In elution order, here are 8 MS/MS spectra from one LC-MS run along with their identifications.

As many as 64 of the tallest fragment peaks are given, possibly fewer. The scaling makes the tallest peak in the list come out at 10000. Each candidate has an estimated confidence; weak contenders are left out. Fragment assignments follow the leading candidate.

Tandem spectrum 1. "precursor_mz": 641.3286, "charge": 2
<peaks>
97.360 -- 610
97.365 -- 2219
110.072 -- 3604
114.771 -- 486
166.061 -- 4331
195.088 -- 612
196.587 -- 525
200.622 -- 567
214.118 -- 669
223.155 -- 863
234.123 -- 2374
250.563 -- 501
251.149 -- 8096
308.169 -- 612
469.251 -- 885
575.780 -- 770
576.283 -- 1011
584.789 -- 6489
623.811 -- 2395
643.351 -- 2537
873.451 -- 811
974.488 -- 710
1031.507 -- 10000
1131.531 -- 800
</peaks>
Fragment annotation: imm(H) (110.07), int HG (195.09), a2 (223.16), b2 (251.15), b3 (308.17), y11-18^2 (575.78), y11-18^2+i (576.28), y11^2 (584.79), y6 (643.35), y8 (873.45), y9 (974.49), y10 (1031.51)
Best candidate: IHGTTEPNSIGR, probability 0.90

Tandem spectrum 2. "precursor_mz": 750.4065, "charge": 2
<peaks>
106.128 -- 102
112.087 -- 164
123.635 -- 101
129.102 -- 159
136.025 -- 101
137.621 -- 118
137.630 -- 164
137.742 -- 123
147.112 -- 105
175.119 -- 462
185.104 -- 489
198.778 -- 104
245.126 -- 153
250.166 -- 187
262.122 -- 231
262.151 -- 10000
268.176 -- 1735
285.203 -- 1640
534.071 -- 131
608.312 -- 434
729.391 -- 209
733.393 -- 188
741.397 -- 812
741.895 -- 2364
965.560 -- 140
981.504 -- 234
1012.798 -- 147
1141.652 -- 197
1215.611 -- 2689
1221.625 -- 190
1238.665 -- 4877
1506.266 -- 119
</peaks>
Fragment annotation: imm(R-17) (112.09), y1 (175.12), y2-17 (245.13), y2 (262.15), b2-17 (268.18), b2 (285.20), y11^2 (608.31), y7-18 (729.39), precursor-18^2 (741.40), precursor-17^2 (741.90), b8 (965.56), y9 (981.50), y11 (1215.61), b11 (1238.67)
Best candidate: KRPHYAIVASDSR, probability 0.90

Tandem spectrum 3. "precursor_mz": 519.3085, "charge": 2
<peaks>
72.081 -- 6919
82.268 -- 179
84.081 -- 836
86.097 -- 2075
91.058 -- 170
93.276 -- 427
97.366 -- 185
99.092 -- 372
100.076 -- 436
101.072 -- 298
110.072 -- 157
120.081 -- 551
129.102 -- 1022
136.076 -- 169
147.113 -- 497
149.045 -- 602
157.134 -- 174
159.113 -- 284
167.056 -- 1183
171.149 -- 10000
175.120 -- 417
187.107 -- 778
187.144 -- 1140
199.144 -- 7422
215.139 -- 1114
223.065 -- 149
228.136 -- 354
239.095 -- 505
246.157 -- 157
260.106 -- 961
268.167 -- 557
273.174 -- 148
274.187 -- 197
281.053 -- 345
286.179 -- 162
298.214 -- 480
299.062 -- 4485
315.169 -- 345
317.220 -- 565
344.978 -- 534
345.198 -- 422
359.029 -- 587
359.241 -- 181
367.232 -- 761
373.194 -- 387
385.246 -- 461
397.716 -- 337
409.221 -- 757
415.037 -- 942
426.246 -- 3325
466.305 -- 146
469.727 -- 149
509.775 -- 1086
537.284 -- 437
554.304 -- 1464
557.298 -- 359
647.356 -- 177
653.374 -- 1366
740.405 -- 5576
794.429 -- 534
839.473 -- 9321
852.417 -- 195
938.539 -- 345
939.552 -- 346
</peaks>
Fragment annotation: imm(V) (72.08), imm(Q) (101.07), int VS-28 (159.11), a2 (171.15), y1 (175.12), int VS (187.11), b2 (199.14), int VQ (228.14), b3 (298.21), int SVQ (315.17), b4-18 (367.23), b4 (385.25), y4-17 (409.22), y4 (426.25), b5-18 (466.31), y5 (554.30), y6 (653.37), y7 (740.41), y8 (839.47), y9 (938.54)
Best candidate: VVVSVQPGPR, probability 0.99

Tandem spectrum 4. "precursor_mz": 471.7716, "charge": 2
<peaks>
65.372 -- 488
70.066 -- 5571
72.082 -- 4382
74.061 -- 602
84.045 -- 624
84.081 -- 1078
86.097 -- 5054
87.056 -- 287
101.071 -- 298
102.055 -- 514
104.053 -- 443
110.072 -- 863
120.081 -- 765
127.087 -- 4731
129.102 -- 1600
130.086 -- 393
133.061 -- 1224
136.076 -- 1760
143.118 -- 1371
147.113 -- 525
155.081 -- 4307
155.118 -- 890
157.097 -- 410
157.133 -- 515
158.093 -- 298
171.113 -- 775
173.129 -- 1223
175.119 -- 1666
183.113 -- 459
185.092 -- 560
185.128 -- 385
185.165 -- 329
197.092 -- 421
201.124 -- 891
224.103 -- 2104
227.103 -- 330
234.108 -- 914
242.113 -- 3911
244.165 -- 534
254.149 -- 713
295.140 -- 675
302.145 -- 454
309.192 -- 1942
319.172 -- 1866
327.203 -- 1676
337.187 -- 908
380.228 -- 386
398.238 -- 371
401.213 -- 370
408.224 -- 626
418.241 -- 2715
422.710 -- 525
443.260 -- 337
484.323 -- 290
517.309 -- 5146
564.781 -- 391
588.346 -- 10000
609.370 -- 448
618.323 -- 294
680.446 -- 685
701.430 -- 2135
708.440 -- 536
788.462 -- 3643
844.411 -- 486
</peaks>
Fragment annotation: imm(P) (70.07), imm(V) (72.08), imm(L/I) (86.10), a2 (127.09), int VG-28 (129.10), int AV-28 (143.12), b2 (155.08), int VG (157.10), int IA-28 (157.13), y1-17 (158.09), int AV (171.11), int SI-28 (173.13), y1 (175.12), int SI-18 (183.11), int PS (185.09), int IA (185.13), int SI (201.12), b3-18 (224.10), b3 (242.11), y3-17 (302.15), y3 (319.17), int AVVG (327.20), b4-18 (337.19), y4-17 (401.21), b5-18 (408.22), y4 (418.24), y9^2 (443.26), y5 (517.31), y6 (588.35), y7 (701.43), y8 (788.46)
Best candidate: GPSIAVVGSR, probability 0.99

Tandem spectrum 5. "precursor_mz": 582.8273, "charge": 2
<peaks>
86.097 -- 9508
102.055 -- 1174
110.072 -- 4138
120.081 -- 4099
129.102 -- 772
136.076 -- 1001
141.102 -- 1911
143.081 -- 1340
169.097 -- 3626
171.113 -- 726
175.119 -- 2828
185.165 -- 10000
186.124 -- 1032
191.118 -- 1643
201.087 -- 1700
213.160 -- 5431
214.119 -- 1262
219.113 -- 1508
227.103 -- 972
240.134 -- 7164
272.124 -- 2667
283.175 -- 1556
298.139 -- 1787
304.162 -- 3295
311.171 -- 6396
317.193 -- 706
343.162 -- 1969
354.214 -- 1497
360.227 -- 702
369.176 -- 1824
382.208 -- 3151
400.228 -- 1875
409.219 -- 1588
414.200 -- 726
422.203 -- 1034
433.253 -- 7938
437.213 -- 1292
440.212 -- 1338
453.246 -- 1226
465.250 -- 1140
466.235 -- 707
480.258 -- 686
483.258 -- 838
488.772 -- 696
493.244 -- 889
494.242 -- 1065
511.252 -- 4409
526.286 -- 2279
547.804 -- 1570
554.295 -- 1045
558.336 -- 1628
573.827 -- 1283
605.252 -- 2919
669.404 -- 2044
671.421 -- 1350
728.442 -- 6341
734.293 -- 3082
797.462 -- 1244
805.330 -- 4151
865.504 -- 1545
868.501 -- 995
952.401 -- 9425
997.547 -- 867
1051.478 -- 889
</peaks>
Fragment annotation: imm(L/I) (86.10), imm(E) (102.06), imm(H) (110.07), b2 (171.11), y1 (175.12), b6^2 (304.16), y3 (317.19), a4 (409.22), y8^2 (433.25), b4 (437.21), y9-18^2 (488.77), y10^2 (526.29), y5 (558.34), precursor-18^2 (573.83), y6 (671.42), y7 (728.44), y8 (865.50)
Best candidate: LGEHGLQLAAR, probability 0.99
Looks chimeric with: IVFAEGEDER/2 at m/z 582.78, with b2 (213.16), b3 (360.23), y5 (605.25), y6 (734.29), y7 (805.33), y8 (952.40)

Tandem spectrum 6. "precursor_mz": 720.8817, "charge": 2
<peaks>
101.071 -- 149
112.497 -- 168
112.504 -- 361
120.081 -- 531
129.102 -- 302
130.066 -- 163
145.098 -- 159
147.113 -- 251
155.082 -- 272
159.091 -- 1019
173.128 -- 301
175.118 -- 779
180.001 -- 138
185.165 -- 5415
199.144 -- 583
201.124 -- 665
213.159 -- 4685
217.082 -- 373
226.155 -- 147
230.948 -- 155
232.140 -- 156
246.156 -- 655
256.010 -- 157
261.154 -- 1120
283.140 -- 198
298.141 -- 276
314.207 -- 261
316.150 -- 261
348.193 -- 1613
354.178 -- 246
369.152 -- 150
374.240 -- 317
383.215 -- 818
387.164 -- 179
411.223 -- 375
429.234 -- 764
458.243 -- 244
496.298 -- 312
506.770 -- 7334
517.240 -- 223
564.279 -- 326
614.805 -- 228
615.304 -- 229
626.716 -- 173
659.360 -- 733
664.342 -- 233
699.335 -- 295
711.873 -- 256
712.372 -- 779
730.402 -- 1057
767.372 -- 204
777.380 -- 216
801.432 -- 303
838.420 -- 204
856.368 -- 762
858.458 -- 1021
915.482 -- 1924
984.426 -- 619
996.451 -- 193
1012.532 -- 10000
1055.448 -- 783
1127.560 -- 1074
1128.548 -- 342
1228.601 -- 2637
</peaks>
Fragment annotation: int PG (155.08), int VT-28 (173.13), y1 (175.12), a2 (185.17), int VT (201.12), b2 (213.16), int TD (217.08), y2 (246.16), int PGGA (283.14), int VTD-18 (298.14), b3 (314.21), int VTD (316.15), int AYL (348.19), int PGGAA (354.18), y3 (383.22), b4-18 (411.22), b4 (429.23), y9^2 (458.24), y4 (496.30), y10^2 (506.77), int PGGAAY (517.24), y11^2 (564.28), y12^2 (614.81), y12^2+i (615.30), y5 (659.36), y13^2 (664.34), precursor-18^2 (711.87), precursor-17^2 (712.37), y6 (730.40), y7 (801.43), y8 (858.46), y9 (915.48), y10 (1012.53), y11 (1127.56), y12 (1228.60)
Best candidate: IVTDPGGAAYLHAR, probability 0.99

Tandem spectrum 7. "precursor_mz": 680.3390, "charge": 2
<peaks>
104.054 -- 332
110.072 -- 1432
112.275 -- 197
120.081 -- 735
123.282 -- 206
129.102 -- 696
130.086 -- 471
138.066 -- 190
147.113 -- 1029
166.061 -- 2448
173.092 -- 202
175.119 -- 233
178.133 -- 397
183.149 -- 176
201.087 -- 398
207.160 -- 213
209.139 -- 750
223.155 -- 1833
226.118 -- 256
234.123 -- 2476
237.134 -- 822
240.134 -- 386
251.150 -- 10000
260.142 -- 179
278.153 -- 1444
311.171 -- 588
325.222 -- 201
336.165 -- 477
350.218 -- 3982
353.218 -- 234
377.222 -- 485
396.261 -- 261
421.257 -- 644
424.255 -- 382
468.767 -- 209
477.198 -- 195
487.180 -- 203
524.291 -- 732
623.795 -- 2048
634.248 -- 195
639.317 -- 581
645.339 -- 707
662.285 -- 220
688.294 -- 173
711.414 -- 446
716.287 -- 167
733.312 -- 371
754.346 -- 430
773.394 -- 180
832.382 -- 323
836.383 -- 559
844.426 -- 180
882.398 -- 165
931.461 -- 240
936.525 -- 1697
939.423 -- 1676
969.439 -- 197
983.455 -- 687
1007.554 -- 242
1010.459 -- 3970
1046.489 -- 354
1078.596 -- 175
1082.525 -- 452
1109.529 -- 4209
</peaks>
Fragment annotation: imm(M) (104.05), imm(H) (110.07), imm(F) (120.08), y1-18 (129.10), y1-17 (130.09), y1 (147.11), int HV-28 (209.14), a2 (223.16), int HV (237.13), b2 (251.15), y2-18 (260.14), y2 (278.15), b3 (350.22), y3 (377.22), b4 (421.26), int DDFV (477.20), y4 (524.29), y11^2 (623.80), y5 (639.32), y6 (754.35), b8 (836.38), y7 (882.40), y8 (939.42), b9 (983.46), y9 (1010.46), b10 (1082.53), y10 (1109.53)
Best candidate: LHVAGQDDFVMK, probability 0.99

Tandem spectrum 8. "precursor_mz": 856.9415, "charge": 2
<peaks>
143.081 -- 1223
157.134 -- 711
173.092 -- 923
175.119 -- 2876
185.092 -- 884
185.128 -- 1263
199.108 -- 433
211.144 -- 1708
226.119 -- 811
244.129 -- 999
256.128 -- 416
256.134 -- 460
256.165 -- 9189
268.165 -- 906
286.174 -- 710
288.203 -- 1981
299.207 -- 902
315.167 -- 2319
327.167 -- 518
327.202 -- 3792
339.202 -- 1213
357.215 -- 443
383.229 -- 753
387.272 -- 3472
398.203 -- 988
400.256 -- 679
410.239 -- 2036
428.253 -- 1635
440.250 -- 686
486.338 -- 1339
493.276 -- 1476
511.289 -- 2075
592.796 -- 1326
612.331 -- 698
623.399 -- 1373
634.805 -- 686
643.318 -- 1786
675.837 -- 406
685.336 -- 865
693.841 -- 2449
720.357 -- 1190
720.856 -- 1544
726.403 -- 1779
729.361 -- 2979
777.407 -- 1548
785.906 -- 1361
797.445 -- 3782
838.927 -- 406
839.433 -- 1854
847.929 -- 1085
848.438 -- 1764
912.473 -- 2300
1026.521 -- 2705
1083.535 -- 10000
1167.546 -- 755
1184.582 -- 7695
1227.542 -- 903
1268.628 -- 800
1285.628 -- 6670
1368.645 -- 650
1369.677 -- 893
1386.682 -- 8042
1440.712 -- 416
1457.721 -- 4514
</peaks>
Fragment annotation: b2 (143.08), int AI-28 (157.13), int AT (173.09), y1 (175.12), int AI (185.13), b3 (256.17), int IAT-18 (268.17), int IAT (286.17), y2 (288.20), a4 (299.21), b4 (327.20), int AIAT (357.22), y3 (387.27), a5 (400.26), b5-18 (410.24), b5 (428.25), y4 (486.34), b6-18 (511.29), y11^2 (592.80), b7-18 (612.33), y5 (623.40), y12-17^2 (634.81), y12^2 (643.32), y13-17^2 (685.34), y13^2 (693.84), y14-18^2 (720.36), y14-17^2 (720.86), y6 (726.40), y14^2 (729.36), y15^2 (785.91), y7 (797.45), precursor-18^2 (847.93), precursor-17^2 (848.44), y8 (912.47), y9 (1026.52), y10 (1083.54), y11-17 (1167.55), y11 (1184.58), b13 (1227.54), y12 (1285.63), y13 (1386.68), y14 (1457.72)
Best candidate: AAIATTTGNDACHVVLR, probability 0.90

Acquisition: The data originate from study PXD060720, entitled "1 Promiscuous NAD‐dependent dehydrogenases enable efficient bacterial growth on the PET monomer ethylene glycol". Taxon: Paracoccus denitrificans SD1. Cell pellets lysed in detergent with heat and sonication, reduced (TCEP), alkylated (iodoacetamide), SP3 cleanup and tryptic digest, C18 desalting; nanoLC C18 reversed-phase, Orbitrap, data-independent acquisition. Sample details: material: cells. The proteins underwent trypsin digestion. Instrument used: Orbitrap Exploris 480. Fragmentation used: HCD.